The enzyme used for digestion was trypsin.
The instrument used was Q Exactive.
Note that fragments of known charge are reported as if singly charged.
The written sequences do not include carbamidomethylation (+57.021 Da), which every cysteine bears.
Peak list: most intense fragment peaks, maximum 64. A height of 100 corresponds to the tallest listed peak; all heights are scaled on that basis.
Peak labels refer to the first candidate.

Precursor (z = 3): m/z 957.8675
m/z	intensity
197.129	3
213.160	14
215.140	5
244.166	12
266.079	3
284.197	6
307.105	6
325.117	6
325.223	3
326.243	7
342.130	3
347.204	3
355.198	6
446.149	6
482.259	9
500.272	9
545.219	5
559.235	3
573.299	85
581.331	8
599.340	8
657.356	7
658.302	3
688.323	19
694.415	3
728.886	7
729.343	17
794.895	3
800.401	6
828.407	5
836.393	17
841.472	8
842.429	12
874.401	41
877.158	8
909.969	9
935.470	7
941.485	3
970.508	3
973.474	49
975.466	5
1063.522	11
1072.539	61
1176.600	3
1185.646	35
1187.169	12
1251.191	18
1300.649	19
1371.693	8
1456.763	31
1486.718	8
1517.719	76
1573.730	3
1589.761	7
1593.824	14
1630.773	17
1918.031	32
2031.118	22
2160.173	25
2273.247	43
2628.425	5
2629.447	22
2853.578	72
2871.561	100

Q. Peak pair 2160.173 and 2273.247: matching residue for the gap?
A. The spacing of 113.074 matches leucine or isoleucine (L/I), whose residue mass is 113.084.

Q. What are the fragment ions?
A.
| m/z | ion |
|---|---|
| 215.140 | a2 |
| 244.166 | y2 |
| 284.197 | int. LGI |
| 325.223 | int. PVK |
| 355.198 | y3-NH3 |
| 482.259 | b4-H2O |
| 500.272 | b4 |
| 581.331 | b5-H2O |
| 599.340 | b5 |
| 657.356 | y6 |
| 694.415 | b6-H2O |
| 728.886 | y13++ |
| 841.472 | b7 |
| 877.158 | y23+++ |
| 970.508 | y9 |
| 1251.191 | y22++ |
| 1456.763 | y13 |
| 1593.824 | y14 |
| 1918.031 | y17 |
| 2031.118 | b17 |
| 2160.173 | y19 |
| 2273.247 | y20 |
| 2628.425 | b23 |
| 2629.447 | y23 |

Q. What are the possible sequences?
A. EIKEVIELPVKHPELFEALGIDQPK (99%)